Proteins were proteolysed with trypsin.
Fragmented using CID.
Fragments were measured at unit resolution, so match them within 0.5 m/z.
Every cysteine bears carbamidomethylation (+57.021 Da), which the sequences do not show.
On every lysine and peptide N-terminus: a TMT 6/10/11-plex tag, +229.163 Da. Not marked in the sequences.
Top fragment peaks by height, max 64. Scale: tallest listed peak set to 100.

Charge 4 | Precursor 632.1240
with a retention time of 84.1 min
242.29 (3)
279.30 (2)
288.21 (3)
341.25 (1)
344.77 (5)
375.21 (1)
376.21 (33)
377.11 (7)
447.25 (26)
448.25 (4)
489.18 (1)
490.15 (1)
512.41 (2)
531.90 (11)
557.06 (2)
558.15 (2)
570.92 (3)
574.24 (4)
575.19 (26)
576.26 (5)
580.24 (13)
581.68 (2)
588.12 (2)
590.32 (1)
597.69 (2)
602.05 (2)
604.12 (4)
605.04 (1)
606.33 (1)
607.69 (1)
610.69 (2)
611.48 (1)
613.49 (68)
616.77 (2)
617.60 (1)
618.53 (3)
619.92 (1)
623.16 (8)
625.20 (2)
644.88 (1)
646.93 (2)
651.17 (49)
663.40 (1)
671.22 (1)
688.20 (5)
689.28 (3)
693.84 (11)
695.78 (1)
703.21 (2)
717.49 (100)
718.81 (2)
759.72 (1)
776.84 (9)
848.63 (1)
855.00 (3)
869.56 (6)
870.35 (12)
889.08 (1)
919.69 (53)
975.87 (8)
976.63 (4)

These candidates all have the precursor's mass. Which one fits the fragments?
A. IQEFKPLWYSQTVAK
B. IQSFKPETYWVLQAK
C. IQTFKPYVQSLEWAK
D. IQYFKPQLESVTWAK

The answer is B, IQSFKPETYWVLQAK. Matched b and y ion counts: 4 for A, 16 for B, 3 for C and 4 for D.

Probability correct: 0.99
Peak identities:
919.69: b11(2+)
376.21: y1
447.25: y2
575.19: y3
580.24: b6(2+)
870.35: b10(2+)
531.90: b5(2+)
776.84: b9(2+)
377.11: y1+i
344.77: y4(2+)
576.26: y3+i
448.25: y2+i
288.21: y3(2+)